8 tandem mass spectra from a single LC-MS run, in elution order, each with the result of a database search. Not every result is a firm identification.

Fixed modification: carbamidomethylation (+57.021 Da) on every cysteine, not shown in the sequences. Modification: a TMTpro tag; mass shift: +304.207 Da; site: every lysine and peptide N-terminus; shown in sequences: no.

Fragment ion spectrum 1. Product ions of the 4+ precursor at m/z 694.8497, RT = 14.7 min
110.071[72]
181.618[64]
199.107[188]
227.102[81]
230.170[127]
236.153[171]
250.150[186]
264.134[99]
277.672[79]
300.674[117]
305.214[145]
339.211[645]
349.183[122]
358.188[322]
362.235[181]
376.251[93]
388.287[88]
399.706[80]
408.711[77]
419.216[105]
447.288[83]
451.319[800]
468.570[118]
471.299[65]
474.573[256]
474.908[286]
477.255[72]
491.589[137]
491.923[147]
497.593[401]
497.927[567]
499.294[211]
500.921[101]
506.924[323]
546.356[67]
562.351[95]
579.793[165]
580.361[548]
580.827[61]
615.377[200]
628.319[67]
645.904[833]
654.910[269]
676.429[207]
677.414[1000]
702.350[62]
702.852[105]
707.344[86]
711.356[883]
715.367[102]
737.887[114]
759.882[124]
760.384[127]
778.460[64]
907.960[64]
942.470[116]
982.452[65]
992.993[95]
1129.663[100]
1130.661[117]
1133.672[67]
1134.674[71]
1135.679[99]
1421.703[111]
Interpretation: GHTDTEGRPPS(+79.97)PPPTSTPEK
Confidence: 0.99
Monoisotopic mass: 2775.3726 Da | Bond coverage: 12 of 19
What each peak is:
110.071[72] [Imm-H]
181.618[64] [?]
199.107[188] [internal PT]
227.102[81] [internal PE]
230.170[127] [?]
236.153[171] [?]
250.150[186] [b2++]
264.134[99] [?]
277.672[79] [?]
300.674[117] [b3++]
305.214[145] [whole tag]
339.211[645] [y3++]
349.183[122] [b4-H2O++]
358.188[322] [b4++]
362.235[181] [b1]
376.251[93] [?]
388.287[88] [?]
399.706[80] [b5-H2O++]
408.711[77] [b5++]
419.216[105] [b9+++]
447.288[83] [?]
451.319[800] [y1]
468.570[118] [?]
471.299[65] [a2]
474.573[256] [?]
474.908[286] [?]
477.255[72] [?]
491.589[137] [?]
491.923[147] [?]
497.593[401] [?]
497.927[567] [?]
499.294[211] [b2]
500.921[101] [?]
506.924[323] [?]
546.356[67] [?]
562.351[95] [y2-H2O]
579.793[165] [b8++]
580.361[548] [y2]
580.827[61] [y8++]
615.377[200] [?]
628.319[67] [b9++]
645.904[833] [?]
654.910[269] [?]
676.429[207] [?]
677.414[1000] [y3]
702.350[62] [?]
702.852[105] [?]
707.344[86] [?]
711.356[883] [b11-H3PO4++]
715.367[102] [b4]
737.887[114] [?]
759.882[124] [b12-H3PO4++]
760.384[127] [b12-H3PO4++ isotope]
778.460[64] [y4]
907.960[64] [y14-NH3++]
942.470[116] [?]
982.452[65] [?]
992.993[95] [?]
1129.663[100] [?]
1130.661[117] [?]
1133.672[67] [?]
1134.674[71] [?]
1135.679[99] [?]
1421.703[111] [b11-H3PO4]

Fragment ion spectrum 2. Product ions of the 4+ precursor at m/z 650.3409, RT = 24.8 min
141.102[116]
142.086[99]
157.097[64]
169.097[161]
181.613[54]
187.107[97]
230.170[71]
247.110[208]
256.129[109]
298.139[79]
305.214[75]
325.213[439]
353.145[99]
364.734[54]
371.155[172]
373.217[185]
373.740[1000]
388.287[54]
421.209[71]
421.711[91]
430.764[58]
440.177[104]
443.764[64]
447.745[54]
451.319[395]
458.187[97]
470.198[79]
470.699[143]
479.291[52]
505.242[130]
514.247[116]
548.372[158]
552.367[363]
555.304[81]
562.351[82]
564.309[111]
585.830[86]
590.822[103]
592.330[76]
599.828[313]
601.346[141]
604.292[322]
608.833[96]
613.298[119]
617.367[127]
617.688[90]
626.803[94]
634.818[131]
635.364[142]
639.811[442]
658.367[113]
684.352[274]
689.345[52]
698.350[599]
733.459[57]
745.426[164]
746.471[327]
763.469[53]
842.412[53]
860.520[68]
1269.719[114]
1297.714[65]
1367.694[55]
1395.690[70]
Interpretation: RSS(+79.97)QPSPTAVPASDSPPTK
Confidence: 0.55
Close rivals: RS(+79.97)SQPSPTAVPASDSPPTK (prob. 0.35); RSSQPS(+79.97)PTAVPASDSPPTK (prob. 0.05)
Positional isomers that this scan does not fully resolve.
What each peak is for the leading candidate:
141.102[116] [internal PA-CO]
142.086[99] [?]
157.097[64] [?]
169.097[161] [internal PA]
181.613[54] [?]
187.107[97] [?]
230.170[71] [?]
247.110[208] [?]
256.129[109] [internal PAS]
298.139[79] [?]
305.214[75] [whole tag]
325.213[439] [y3++]
353.145[99] [?]
364.734[54] [y4-H2O++]
371.155[172] [internal PASD]
373.217[185] [b4-H3PO4++]
373.740[1000] [y4++]
388.287[54] [?]
421.209[71] [?]
421.711[91] [?]
430.764[58] [?]
440.177[104] [?]
443.764[64] [?]
447.745[54] [?]
451.319[395] [y1]
458.187[97] [internal PASDS]
470.198[79] [?]
470.699[143] [?]
479.291[52] [?]
505.242[130] [b6-H2O++]
514.247[116] [b6++]
548.372[158] [?]
552.367[363] [y2]
555.304[81] [?]
562.351[82] [?]
564.309[111] [b8-H3PO4++]
585.830[86] [?]
590.822[103] [?]
592.330[76] [?]
599.828[313] [b9-H3PO4++]
601.346[141] [?]
604.292[322] [b8-H2O++]
608.833[96] [?]
613.298[119] [b8++]
617.367[127] [b3-H3PO4]
617.688[90] [?]
626.803[94] [?]
634.818[131] [?]
635.364[142] [?]
639.811[442] [b9-H2O++]
658.367[113] [?]
684.352[274] [?]
689.345[52] [b10-H2O++]
698.350[599] [b10++]
733.459[57] [?]
745.426[164] [b4-H3PO4]
746.471[327] [y4]
763.469[53] [?]
842.412[53] [?]
860.520[68] [?]
1269.719[114] [?]
1297.714[65] [b10-H3PO4]
1367.694[55] [a10]
1395.690[70] [b10]

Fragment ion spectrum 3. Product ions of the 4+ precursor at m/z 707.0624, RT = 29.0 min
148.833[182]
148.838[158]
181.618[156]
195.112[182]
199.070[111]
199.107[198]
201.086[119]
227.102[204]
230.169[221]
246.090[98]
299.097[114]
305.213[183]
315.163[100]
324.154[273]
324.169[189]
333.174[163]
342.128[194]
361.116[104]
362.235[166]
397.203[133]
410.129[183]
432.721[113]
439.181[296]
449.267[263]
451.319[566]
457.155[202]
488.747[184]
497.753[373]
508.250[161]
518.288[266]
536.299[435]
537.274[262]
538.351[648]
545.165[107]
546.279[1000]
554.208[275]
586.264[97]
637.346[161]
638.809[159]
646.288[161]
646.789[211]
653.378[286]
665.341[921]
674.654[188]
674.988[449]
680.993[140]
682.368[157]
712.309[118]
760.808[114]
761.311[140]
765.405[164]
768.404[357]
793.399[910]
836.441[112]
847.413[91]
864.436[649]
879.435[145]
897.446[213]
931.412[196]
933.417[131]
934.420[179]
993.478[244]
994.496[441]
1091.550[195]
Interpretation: GSSEQAES(+79.97)DNMDVPPEDDSK
Confidence: 0.99
Monoisotopic mass: 2824.2243 Da | Bond coverage: 14 of 19
What each peak is:
148.833[182] [?]
148.838[158] [?]
181.618[156] [?]
195.112[182] [internal PP]
199.070[111] [?]
199.107[198] [internal PE-CO]
201.086[119] [internal AE]
227.102[204] [internal PE]
230.169[221] [?]
246.090[98] [internal NM]
299.097[114] [?]
305.213[183] [whole tag]
315.163[100] [?]
324.154[273] [internal PPE]
324.169[189] [?]
333.174[163] [?]
342.128[194] [internal PED]
361.116[104] [internal DNM]
362.235[166] [b1]
397.203[133] [?]
410.129[183] [?]
432.721[113] [?]
439.181[296] [internal PPED]
449.267[263] [b2]
451.319[566] [y1]
457.155[202] [internal PEDD]
488.747[184] [y6-H2O++]
497.753[373] [y6++]
508.250[161] [?]
518.288[266] [b3-H2O]
536.299[435] [b3]
537.274[262] [y7-H2O++]
538.351[648] [y2]
545.165[107] [?]
546.279[1000] [y7++]
554.208[275] [internal PPEDD]
586.264[97] [?]
637.346[161] [a4]
638.809[159] [?]
646.288[161] [?]
646.789[211] [?]
653.378[286] [y3]
665.341[921] [b4]
674.654[188] [?]
674.988[449] [?]
680.993[140] [?]
682.368[157] [?]
712.309[118] [?]
760.808[114] [?]
761.311[140] [?]
765.405[164] [a5]
768.404[357] [y4]
793.399[910] [b5]
836.441[112] [a6]
847.413[91] [b6-NH3]
864.436[649] [b6]
879.435[145] [y5-H2O]
897.446[213] [y5]
931.412[196] [?]
933.417[131] [?]
934.420[179] [?]
993.478[244] [b7]
994.496[441] [y6]
1091.550[195] [y7]

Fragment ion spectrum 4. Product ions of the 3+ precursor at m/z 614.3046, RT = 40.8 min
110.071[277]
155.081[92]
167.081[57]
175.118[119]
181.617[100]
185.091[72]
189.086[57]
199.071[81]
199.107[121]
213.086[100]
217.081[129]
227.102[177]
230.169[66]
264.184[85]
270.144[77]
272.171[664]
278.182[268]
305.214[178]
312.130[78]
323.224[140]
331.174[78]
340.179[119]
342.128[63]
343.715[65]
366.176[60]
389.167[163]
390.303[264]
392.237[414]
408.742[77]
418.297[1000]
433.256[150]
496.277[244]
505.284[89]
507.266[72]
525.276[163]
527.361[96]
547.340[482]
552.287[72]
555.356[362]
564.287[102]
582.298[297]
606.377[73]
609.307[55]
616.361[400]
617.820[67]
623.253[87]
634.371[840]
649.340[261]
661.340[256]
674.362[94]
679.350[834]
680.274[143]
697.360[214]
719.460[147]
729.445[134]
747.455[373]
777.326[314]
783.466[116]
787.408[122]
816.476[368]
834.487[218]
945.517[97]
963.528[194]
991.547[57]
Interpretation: LESLSETPGPSS(+79.97)PR
Confidence: 0.90
Close rivals: LESLSETPGPS(+79.97)SPR (prob. 0.05)
Positional isomers that this scan does not fully resolve.
Monoisotopic mass: 1839.8940 Da | Bond coverage: 11 of 13
What each peak is for the leading candidate:
110.071[277] [?]
155.081[92] [internal PG]
167.081[57] [internal PS-H2O]
175.118[119] [y1]
181.617[100] [?]
185.091[72] [internal PS]
189.086[57] [internal ES-CO]
199.071[81] [internal ES-H2O]
199.107[121] [internal TP]
213.086[100] [?]
217.081[129] [internal ES]
227.102[177] [?]
230.169[66] [?]
264.184[85] [?]
270.144[77] [?]
272.171[664] [y2]
278.182[268] [?]
305.214[178] [whole tag]
312.130[78] [y5++]
323.224[140] [?]
331.174[78] [?]
340.179[119] [y7-H3PO4++]
342.128[63] [?]
343.715[65] [?]
366.176[60] [?]
389.167[163] [y7++]
390.303[264] [a1]
392.237[414] [?]
408.742[77] [?]
418.297[1000] [b1]
433.256[150] [?]
496.277[244] [?]
505.284[89] [?]
507.266[72] [?]
525.276[163] [y5-H3PO4]
527.361[96] [?]
547.340[482] [b2]
552.287[72] [?]
555.356[362] [?]
564.287[102] [?]
582.298[297] [y6-H3PO4]
606.377[73] [a3]
609.307[55] [?]
616.361[400] [b3-H2O]
617.820[67] [?]
623.253[87] [y5]
634.371[840] [b3]
649.340[261] [?]
661.340[256] [?]
674.362[94] [?]
679.350[834] [y7-H3PO4]
680.274[143] [y6]
697.360[214] [?]
719.460[147] [a4]
729.445[134] [b4-H2O]
747.455[373] [b4]
777.326[314] [y7]
783.466[116] [?]
787.408[122] [?]
816.476[368] [b5-H2O]
834.487[218] [b5]
945.517[97] [b6-H2O]
963.528[194] [b6]
991.547[57] [?]

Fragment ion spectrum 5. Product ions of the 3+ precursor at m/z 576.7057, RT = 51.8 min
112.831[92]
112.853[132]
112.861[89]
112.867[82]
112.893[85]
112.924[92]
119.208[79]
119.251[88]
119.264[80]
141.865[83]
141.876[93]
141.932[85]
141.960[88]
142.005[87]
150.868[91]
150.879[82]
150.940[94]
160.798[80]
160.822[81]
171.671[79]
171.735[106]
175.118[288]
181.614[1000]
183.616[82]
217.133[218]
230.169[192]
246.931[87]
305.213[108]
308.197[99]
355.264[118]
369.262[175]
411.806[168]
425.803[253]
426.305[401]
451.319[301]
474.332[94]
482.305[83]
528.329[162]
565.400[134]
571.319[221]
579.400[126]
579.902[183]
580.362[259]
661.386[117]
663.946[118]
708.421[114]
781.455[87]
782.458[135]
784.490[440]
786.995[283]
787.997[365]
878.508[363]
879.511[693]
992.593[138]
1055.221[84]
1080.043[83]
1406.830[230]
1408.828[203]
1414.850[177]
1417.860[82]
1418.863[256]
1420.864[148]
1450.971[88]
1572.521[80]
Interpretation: KLPPLPAVER
Confidence: 0.90
Monoisotopic mass: 1727.0955 Da | Bond coverage: 5 of 9
What each peak is:
112.831[92] [?]
112.853[132] [?]
112.861[89] [?]
112.867[82] [?]
112.893[85] [?]
112.924[92] [?]
119.208[79] [?]
119.251[88] [?]
119.264[80] [?]
141.865[83] [?]
141.876[93] [?]
141.932[85] [?]
141.960[88] [?]
142.005[87] [?]
150.868[91] [?]
150.879[82] [?]
150.940[94] [?]
160.798[80] [?]
160.822[81] [?]
171.671[79] [?]
171.735[106] [?]
175.118[288] [y1]
181.614[1000] [?]
183.616[82] [?]
217.133[218] [?]
230.169[192] [?]
246.931[87] [?]
305.213[108] [whole tag]
308.197[99] [?]
355.264[118] [?]
369.262[175] [b1++]
411.806[168] [?]
425.803[253] [b2++]
426.305[401] [?]
451.319[301] [?]
474.332[94] [b3++]
482.305[83] [?]
528.329[162] [?]
565.400[134] [?]
571.319[221] [y5]
579.400[126] [b5++]
579.902[183] [?]
580.362[259] [?]
661.386[117] [?]
663.946[118] [?]
708.421[114] [?]
781.455[87] [y7]
782.458[135] [?]
784.490[440] [?]
786.995[283] [?]
787.997[365] [?]
878.508[363] [y8]
879.511[693] [?]
992.593[138] [?]
1055.221[84] [?]
1080.043[83] [?]
1406.830[230] [?]
1408.828[203] [?]
1414.850[177] [?]
1417.860[82] [?]
1418.863[256] [?]
1420.864[148] [?]
1450.971[88] [?]
1572.521[80] [?]

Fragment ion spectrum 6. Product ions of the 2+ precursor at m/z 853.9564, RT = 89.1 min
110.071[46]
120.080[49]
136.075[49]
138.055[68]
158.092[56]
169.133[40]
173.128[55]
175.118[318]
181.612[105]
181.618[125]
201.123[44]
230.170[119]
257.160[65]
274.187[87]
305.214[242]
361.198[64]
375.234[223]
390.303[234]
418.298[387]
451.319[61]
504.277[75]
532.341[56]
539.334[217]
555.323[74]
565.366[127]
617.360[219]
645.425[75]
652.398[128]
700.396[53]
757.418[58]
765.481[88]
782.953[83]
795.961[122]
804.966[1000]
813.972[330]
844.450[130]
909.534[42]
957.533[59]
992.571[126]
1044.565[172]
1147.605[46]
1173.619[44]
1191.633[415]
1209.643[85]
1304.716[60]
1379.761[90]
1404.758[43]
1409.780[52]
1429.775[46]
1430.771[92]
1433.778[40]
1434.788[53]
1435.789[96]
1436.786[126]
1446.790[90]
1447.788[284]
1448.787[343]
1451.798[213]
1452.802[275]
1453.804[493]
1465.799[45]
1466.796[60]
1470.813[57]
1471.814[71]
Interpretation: IFSLSGT(+79.97)LETVR
Confidence: 0.99
Monoisotopic mass: 1705.8976 Da | Bond coverage: 10 of 11
What each peak is:
110.071[46] [?]
120.080[49] [Imm-F]
136.075[49] [?]
138.055[68] [?]
158.092[56] [y1-NH3]
169.133[40] [?]
173.128[55] [internal SL-CO]
175.118[318] [y1]
181.612[105] [?]
181.618[125] [?]
201.123[44] [internal SL]
230.170[119] [?]
257.160[65] [y2-NH3]
274.187[87] [y2]
305.214[242] [whole tag]
361.198[64] [?]
375.234[223] [y3]
390.303[234] [a1]
418.298[387] [b1]
451.319[61] [?]
504.277[75] [y4]
532.341[56] [?]
539.334[217] [?]
555.323[74] [?]
565.366[127] [b2]
617.360[219] [y5]
645.425[75] [?]
652.398[128] [b3]
700.396[53] [y6-H3PO4]
757.418[58] [y7-H3PO4]
765.481[88] [b4]
782.953[83] [?]
795.961[122] [?]
804.966[1000] [p-H3PO4++]
813.972[330] [?]
844.450[130] [y8-H3PO4]
909.534[42] [b6]
957.533[59] [y9-H3PO4]
992.571[126] [b7-H3PO4]
1044.565[172] [y10-H3PO4]
1147.605[46] [?]
1173.619[44] [?]
1191.633[415] [y11-H3PO4]
1209.643[85] [?]
1304.716[60] [?]
1379.761[90] [?]
1404.758[43] [?]
1409.780[52] [?]
1429.775[46] [?]
1430.771[92] [?]
1433.778[40] [?]
1434.788[53] [?]
1435.789[96] [?]
1436.786[126] [?]
1446.790[90] [?]
1447.788[284] [?]
1448.787[343] [?]
1451.798[213] [?]
1452.802[275] [?]
1453.804[493] [?]
1465.799[45] [?]
1466.796[60] [?]
1470.813[57] [?]
1471.814[71] [?]

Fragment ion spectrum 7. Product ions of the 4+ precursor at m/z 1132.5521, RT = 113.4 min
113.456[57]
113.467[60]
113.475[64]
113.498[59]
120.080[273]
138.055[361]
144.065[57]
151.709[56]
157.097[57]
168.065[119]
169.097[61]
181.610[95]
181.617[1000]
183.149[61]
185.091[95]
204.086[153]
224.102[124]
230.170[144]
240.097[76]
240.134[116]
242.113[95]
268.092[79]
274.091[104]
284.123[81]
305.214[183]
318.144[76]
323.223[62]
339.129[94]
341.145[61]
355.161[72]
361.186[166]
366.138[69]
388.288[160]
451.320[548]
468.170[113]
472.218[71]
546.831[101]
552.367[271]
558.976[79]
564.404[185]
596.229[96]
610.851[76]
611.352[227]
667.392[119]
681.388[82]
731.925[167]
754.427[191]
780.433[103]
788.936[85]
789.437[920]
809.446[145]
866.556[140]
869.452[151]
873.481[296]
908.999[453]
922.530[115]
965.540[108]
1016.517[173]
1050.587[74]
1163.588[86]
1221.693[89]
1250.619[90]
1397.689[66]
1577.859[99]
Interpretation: EKPEEIQDPAALTS(+79.97)DAEQPSGFTFSFFDSDTK
Confidence: 0.40
Close rivals: EKPEEIQDPAALTSDAEQPS(+79.97)GFTFSFFDSDTK (prob. 0.30); EKPEEIQDPAALT(+79.97)SDAEQPSGFTFSFFDSDTK (prob. 0.15); EKPEEIQDPAALTSDAEQPSGFT(+79.97)FSFFDSDTK (prob. 0.10)
Positional isomers that this scan does not fully resolve.
What each peak is for the leading candidate:
113.456[57] [?]
113.467[60] [?]
113.475[64] [?]
113.498[59] [?]
120.080[273] [Imm-F]
138.055[361] [?]
144.065[57] [?]
151.709[56] [?]
157.097[57] [internal PS-CO]
168.065[119] [?]
169.097[61] [internal PA]
181.610[95] [?]
181.617[1000] [?]
183.149[61] [?]
185.091[95] [internal PS]
204.086[153] [?]
224.102[124] [internal PSG-H2O]
230.170[144] [?]
240.097[76] [?]
240.134[116] [internal PAA]
242.113[95] [internal PSG]
268.092[79] [?]
274.091[104] [?]
284.123[81] [internal DPA]
305.214[183] [whole tag]
318.144[76] [?]
323.223[62] [?]
339.129[94] [?]
341.145[61] [internal QDP]
355.161[72] [internal EQP]
361.186[166] [?]
366.138[69] [?]
388.288[160] [?]
451.320[548] [y1]
468.170[113] [?]
472.218[71] [?]
546.831[101] [b4++]
552.367[271] [y2]
558.976[79] [?]
564.404[185] [?]
596.229[96] [?]
610.851[76] [?]
611.352[227] [b5++]
667.392[119] [y3]
681.388[82] [?]
731.925[167] [b7++]
754.427[191] [y4]
780.433[103] [b8-H2O++]
788.936[85] [?]
789.437[920] [b8++]
809.446[145] [?]
866.556[140] [b2]
869.452[151] [y5]
873.481[296] [b10++]
908.999[453] [b11++]
922.530[115] [?]
965.540[108] [b12++]
1016.517[173] [y6]
1050.587[74] [?]
1163.588[86] [y7]
1221.693[89] [b5]
1250.619[90] [y8]
1397.689[66] [y9]
1577.859[99] [b8]

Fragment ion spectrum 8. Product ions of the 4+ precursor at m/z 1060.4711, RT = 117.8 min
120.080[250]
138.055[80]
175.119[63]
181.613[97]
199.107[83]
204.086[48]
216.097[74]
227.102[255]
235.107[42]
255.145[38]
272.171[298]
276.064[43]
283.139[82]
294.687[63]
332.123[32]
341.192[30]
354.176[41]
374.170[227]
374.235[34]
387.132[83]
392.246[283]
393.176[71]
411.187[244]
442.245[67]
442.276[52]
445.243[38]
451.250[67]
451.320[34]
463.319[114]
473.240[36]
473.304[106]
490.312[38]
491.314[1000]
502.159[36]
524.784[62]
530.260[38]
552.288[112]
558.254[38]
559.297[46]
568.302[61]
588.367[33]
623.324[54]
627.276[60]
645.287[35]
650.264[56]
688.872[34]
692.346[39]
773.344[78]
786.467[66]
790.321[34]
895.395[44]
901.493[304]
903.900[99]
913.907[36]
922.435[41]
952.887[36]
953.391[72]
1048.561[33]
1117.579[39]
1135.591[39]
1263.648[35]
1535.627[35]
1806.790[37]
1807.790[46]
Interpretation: SVPPTDFSQLIDCPEFVPGQAFCSHTES(+79.97)APNS(+79.97)PR
Confidence: 0.75
Close rivals: SVPPTDFSQLIDCPEFVPGQAFCS(+79.97)HTESAPNS(+79.97)PR (prob. 0.05); SVPPTDFSQLIDCPEFVPGQAFCSHT(+79.97)ESAPNS(+79.97)PR (prob. 0.05)
Positional isomers that this scan does not fully resolve.
What each peak is for the leading candidate:
120.080[250] [Imm-F]
138.055[80] [?]
175.119[63] [y1]
181.613[97] [?]
199.107[83] [internal PT]
204.086[48] [?]
216.097[74] [internal SQ]
227.102[255] [internal PE]
235.107[42] [internal FS]
255.145[38] [y2-NH3]
272.171[298] [y2]
276.064[43] [internal DC]
283.139[82] [internal PGQ]
294.687[63] [?]
332.123[32] [?]
341.192[30] [y3-H3PO4]
354.176[41] [internal PGQA]
374.170[227] [internal PEF]
374.235[34] [?]
387.132[83] [internal CPE]
392.246[283] [b1]
393.176[71] [?]
411.187[244] [internal PPTD]
442.245[67] [?]
442.276[52] [?]
445.243[38] [?]
451.250[67] [?]
451.320[34] [?]
463.319[114] [a2]
473.240[36] [internal PEFV]
473.304[106] [b2-H2O]
490.312[38] [?]
491.314[1000] [b2]
502.159[36] [internal DCPE]
524.784[62] [?]
530.260[38] [?]
552.288[112] [y5-H3PO4]
558.254[38] [internal PPTDF]
559.297[46] [?]
568.302[61] [?]
588.367[33] [b3]
623.324[54] [y6-H3PO4]
627.276[60] [?]
645.287[35] [internal PPTDFS]
650.264[56] [y5]
688.872[34] [?]
692.346[39] [?]
773.344[78] [?]
786.467[66] [b5]
790.321[34] [y7-H3PO4]
895.395[44] [?]
901.493[304] [b6]
903.900[99] [?]
913.907[36] [?]
922.435[41] [?]
952.887[36] [y17-H3PO4++]
953.391[72] [y17-H3PO4++ isotope]
1048.561[33] [b7]
1117.579[39] [b8-H2O]
1135.591[39] [b8]
1263.648[35] [b9]
1535.627[35] [?]
1806.790[37] [?]
1807.790[46] [?]

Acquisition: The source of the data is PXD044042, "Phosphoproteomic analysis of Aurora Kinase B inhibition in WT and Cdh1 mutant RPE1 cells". The sample was prepared from Homo sapiens. Sample conditions: strain: RPE1; material: cells; tmt mix: wild type and Cdh1 mutant, barasertib and untreated. Digestion protease: trypsin. Fragmentation was carried out by HCD, with Orbitrap Eclipse as the instrument.